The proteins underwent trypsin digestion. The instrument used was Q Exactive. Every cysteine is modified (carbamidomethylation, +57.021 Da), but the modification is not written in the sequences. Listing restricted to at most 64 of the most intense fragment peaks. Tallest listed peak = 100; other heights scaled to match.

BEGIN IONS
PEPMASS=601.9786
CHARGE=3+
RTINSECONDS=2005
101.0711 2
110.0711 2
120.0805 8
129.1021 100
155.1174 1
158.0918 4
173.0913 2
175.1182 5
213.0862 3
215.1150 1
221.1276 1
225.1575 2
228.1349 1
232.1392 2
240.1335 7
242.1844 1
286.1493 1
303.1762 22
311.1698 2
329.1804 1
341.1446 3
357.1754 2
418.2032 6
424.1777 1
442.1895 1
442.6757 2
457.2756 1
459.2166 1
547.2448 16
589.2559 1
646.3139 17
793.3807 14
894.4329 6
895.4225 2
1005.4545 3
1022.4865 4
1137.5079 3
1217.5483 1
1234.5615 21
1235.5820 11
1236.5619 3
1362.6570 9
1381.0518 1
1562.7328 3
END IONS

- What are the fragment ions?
  y1: 175.1182
y2: 232.1392
y3: 303.1762
y4: 418.2032
y5: 547.2448
y6: 646.3139
y7: 793.3807
y8: 894.4329
y9: 1022.4865
y10: 1137.5079
y11: 1234.5615
y12: 1362.6570
y14: 1562.7328
b2: 242.1844
y1-NH3: 158.0918
y2-NH3: 215.1150
y3-NH3: 286.1493
y9-NH3: 1005.4545
y11-NH3: 1217.5483
b2-NH3: 225.1575
int(PD): 213.0862
int(KAE-H2O): 311.1698
int(KAE): 329.1804
int(PDQ): 341.1446
int(PDQT): 442.1895
int(KAEK): 457.2756
int(PDQTF): 589.2559
Imm-Q: 101.0711
Imm-F: 120.0805

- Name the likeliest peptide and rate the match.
  #1 IKAEKPDQTFVEDAGR | 98%